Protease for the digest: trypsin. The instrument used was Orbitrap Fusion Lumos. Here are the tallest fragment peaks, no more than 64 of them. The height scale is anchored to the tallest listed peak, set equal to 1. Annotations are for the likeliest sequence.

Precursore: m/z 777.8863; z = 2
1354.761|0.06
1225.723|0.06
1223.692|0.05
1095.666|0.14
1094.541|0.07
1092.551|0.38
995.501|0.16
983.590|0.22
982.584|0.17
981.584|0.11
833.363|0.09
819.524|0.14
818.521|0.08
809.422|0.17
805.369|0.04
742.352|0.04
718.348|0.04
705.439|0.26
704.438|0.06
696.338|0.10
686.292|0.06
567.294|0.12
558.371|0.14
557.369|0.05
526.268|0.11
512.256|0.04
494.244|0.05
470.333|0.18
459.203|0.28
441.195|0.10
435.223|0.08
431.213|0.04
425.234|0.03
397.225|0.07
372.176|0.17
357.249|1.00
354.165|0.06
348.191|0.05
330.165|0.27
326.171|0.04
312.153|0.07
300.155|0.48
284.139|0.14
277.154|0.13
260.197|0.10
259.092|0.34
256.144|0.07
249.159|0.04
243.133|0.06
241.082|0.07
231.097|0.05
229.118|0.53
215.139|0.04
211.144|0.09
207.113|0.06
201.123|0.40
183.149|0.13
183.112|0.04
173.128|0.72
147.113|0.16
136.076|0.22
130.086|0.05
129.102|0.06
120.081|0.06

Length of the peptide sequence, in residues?
A total of 12 residues.

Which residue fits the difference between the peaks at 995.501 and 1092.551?
It works out to 97.050, which fits proline (P) (residue mass 97.053).

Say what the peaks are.
m/z 120.08: immonium F
m/z 129.10: y1-18
m/z 130.09: y1-17
m/z 136.08: immonium Y
m/z 147.11: y1
m/z 201.12: a2
m/z 229.12: b2
m/z 260.20: y2
m/z 300.16: b3
m/z 397.23: internal PWL
m/z 526.27: internal PWLE
m/z 567.29: y4
m/z 686.29: internal PWLEC(cam)
m/z 696.34: y5
m/z 809.42: y6
m/z 833.36: internal PWLEC(cam)F
m/z 995.50: y7
m/z 1092.55: y8

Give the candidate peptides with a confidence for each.
IDAYPWLEC(cam)FIK 99%

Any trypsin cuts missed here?
Missed sites: 0.

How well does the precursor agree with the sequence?
The error is -0.5 ppm, given a calculated m/z of 777.8867.

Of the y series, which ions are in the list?
y1, y2, y4, y5, y6, y7 and y8.

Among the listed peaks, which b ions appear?
b2 and b3.